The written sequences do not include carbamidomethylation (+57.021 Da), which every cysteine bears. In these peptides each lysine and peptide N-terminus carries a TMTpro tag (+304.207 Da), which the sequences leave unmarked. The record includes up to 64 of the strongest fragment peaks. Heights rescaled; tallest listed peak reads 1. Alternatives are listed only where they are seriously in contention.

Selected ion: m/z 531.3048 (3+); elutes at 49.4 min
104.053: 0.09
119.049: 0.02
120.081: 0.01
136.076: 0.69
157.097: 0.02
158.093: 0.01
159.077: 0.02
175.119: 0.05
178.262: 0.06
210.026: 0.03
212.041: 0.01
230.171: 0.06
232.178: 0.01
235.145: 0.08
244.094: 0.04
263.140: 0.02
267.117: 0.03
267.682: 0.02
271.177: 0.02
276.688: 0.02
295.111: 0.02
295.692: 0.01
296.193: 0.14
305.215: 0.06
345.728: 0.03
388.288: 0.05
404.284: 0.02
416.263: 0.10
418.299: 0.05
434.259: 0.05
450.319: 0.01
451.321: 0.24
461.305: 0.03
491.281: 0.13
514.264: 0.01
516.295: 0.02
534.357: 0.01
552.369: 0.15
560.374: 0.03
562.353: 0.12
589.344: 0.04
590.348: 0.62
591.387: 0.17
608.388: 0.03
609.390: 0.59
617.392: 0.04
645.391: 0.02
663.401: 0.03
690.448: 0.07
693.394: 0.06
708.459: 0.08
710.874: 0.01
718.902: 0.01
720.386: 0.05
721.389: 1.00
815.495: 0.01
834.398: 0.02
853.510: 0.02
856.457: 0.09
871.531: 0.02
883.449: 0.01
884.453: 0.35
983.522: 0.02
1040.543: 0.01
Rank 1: EGVMYVGTK
Reliability: 0.99
Mods: only the fixed ones
Molecular formula: C59[13C]14H120N12[15N]4O20S
Calculated mass: 1590.8937 Da
Precursor mass error: -0.7 ppm
Intensity explained: 81%
Backbone bonds with an ion: 8 of 8
Protein match: Gamma-synuclein (Sncg, Q9Z0F7)
Organism: Mus musculus
Order not fixed by the main ion series: none
Ion assignments: 451.321 (y1), 552.369 (y2), 276.688 (y2²⁺), 609.390 (y3), 708.459 (y4), 871.531 (y5), 434.259 (b1), 491.281 (b2), 590.348 (b3), 721.389 (b4), 884.453 (b5), 983.522 (b6), 1040.543 (b7), 534.357 (y2-H2O), 267.682 (y2-H2O²⁺), 296.193 (y3-H2O²⁺), 690.448 (y4-H2O), 345.728 (y4-H2O²⁺), 853.510 (y5-H2O), 562.353 (a3), 693.394 (a4), 856.457 (a5), 157.097 (int GV), 159.077 (int GT), 235.145 (int YV-CO), 263.140 (int YV), 267.117 (int MY-CO), 295.111 (int MY), 104.053 (imm(M)), 136.076 (imm(Y)), 305.215 (intact tag)

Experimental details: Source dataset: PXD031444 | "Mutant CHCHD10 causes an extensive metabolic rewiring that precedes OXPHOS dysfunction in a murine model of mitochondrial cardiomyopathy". The sample originates from Mus musculus. Recorded for this sample: material: heart. The peptides come from proteins digested with trypsin. The measurements used Orbitrap Fusion Lumos as the mass spectrometer and HCD for fragmentation.